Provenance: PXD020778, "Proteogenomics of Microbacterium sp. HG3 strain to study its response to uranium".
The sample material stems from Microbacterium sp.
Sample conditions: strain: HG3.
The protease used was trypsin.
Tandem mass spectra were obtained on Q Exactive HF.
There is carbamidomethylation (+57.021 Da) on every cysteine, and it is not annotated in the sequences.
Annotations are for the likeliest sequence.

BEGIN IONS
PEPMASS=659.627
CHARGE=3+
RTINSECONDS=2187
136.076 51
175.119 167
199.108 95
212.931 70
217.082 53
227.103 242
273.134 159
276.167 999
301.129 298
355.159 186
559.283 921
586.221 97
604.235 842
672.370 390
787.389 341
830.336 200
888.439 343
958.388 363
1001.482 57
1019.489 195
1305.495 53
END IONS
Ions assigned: y1 (175.119); y2 (276.167); y5 (559.283); y6 (672.370); y7 (787.389); y8 (888.439); y9 (1019.489); b2 (301.129); b5 (604.235); b7 (830.336); b8 (958.388); b11 (1305.495); y9-18 (1001.482); b5-18 (586.221); a2 (273.134); int. PE-28 (199.108); int. TD (217.082); int. PE (227.103); int. PEQ (355.159); immonium Y (136.076)
Match: HYTSDPEQMTDLPADTR
Conf.: 99%
PTMs: none
Formula: C82H125N23O32S
Calculated monoisotopic mass: 1975.8582 Da
Intensity explained: 99%
Cleavages seen: 10 of 16
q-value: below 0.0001